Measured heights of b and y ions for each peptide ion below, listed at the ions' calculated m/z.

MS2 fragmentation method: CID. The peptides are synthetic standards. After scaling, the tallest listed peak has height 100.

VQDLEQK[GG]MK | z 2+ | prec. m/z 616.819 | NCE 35
228.134|21 b2
278.153|5 y2
343.161|22 b3
456.245|7 b4
503.255|5 y7++
520.291|18 y3
567.285|19 y8++
585.288|20 b5
648.350|30 y4
713.346|4 b6
777.392|40 y5
890.476|22 y6
955.484|9 b7
1005.503|100 y7
1086.525|14 b8

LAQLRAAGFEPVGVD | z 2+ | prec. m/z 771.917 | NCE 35
290.135|2 y3
313.187|5 b3
389.203|1 y4
464.772|14 b9++
486.256|60 y5
529.293|1 b10++
577.819|9 b11++
582.372|11 b5
615.298|52 y6
627.354|34 b12++
653.409|8 b6
655.864|56 b13++
679.857|3 y13++
705.399|100 b14++
715.375|6 y14++
724.446|49 b7
762.367|6 y7
781.468|11 b8
819.388|23 y8
890.425|7 y9
928.536|91 b9
961.463|7 y10
1057.579|92 b10
1117.564|5 y11
1154.632|1 b11
1230.648|2 y12
1253.700|17 b12
1310.722|3 b13

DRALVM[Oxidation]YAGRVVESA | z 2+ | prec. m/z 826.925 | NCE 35
555.325|3 b5
575.295|4 b10++
624.830|3 b11++
660.367|2 y6
674.364|3 b12++
702.360|6 b6
717.389|4 y7
738.885|26 b13++
769.411|100 y14++
782.401|12 b14++
788.426|4 y8
936.461|2 b8
951.489|3 y9
1098.525|2 y10
1197.593|2 y11
1381.714|2 y13

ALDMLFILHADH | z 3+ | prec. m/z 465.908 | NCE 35
185.128|10 b2
300.155|4 b3
353.188|3 y6++
426.722|7 y7++
431.196|4 b4
483.264|7 y8++
544.280|2 b5
548.784|17 y9++
592.284|1 y5
606.298|100 y10++
662.840|6 y11++